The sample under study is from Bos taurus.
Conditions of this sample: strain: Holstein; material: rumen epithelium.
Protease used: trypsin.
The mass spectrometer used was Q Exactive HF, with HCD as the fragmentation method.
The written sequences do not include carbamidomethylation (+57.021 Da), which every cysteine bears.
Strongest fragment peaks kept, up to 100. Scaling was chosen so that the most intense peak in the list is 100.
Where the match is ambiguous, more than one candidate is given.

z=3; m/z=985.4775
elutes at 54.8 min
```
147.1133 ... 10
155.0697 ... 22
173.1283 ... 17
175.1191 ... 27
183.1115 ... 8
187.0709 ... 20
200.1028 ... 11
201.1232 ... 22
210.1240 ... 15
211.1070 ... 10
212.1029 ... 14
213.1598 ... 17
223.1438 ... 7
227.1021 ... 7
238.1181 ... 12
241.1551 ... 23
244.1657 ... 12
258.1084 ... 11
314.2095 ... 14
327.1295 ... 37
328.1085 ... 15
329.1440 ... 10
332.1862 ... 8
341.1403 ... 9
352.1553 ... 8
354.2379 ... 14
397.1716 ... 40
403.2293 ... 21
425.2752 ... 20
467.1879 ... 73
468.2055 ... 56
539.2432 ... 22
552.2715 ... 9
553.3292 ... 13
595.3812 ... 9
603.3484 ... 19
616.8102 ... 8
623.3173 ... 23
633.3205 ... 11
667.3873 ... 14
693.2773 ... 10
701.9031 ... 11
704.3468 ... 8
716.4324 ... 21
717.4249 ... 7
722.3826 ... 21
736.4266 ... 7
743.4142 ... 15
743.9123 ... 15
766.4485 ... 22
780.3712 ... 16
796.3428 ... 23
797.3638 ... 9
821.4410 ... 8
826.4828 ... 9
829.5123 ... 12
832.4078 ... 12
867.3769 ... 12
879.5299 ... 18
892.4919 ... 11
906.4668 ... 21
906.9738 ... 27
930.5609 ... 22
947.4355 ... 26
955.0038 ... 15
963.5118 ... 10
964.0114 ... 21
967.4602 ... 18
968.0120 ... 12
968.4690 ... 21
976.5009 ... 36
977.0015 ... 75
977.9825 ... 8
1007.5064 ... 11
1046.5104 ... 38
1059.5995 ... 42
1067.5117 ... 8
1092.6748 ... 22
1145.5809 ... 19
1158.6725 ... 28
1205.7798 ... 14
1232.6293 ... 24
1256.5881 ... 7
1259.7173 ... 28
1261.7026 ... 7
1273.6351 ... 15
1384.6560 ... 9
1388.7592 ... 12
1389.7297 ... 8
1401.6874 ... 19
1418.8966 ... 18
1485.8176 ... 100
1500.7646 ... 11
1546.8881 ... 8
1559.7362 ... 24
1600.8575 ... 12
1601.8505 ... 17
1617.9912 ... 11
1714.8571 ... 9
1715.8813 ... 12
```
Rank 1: (-17.03)-QVEGAAQEAVTSAGTAVQQVVDQATEAGQK
Confidence in the match: 99%
Could also be: n/a
Modifications: cyclisation to pyroglutamate on the N-terminus
Molecular formula: C122H200N36O49
Calculated monoisotopic mass: 2953.4265 Da
Precursor mass error: -5.3 ppm
Intensity explained: 23%
Bonds covered: 19 of 29
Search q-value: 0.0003
Source protein: Adiposis regulatory factor (ADIRF, A0ABI0NN42)
Position in protein: 12-41
Organism: Bos taurus
Order taken from the database: Q1-V2, E3-G4, Q7-E8, V10-T11, S12-A16, T25-E26, G28-Q29
Ion assignments: 147.11 y1; 332.19 y3; 403.23 y4; 633.32 y6; 704.35 y7; 832.41 y8; 947.44 y9; 1046.51 y10; 1145.58 y11; 1273.64 y12; 1401.69 y13; 1500.76 y14; 211.11 b2; 397.17 b4; 468.21 b5; 539.24 b6; 796.34 b8; 867.38 b9; 1067.51 b11; 1256.59 y12-NH3; 1384.66 y13-NH3; 183.11 a2; 200.10 GAA internal; 258.11 EGA internal; 329.14 AQE internal
Further peaks fit a co-eluting peptide: TVLLSLQALLAAAEPDDPQDAVVANQYK/3 at m/z 985.19, with 201.12 b2; 552.27 y4; 623.32 y5; 722.38 y6; 892.49 y8; 1007.51 y9; 1232.63 y11; 1559.74 y14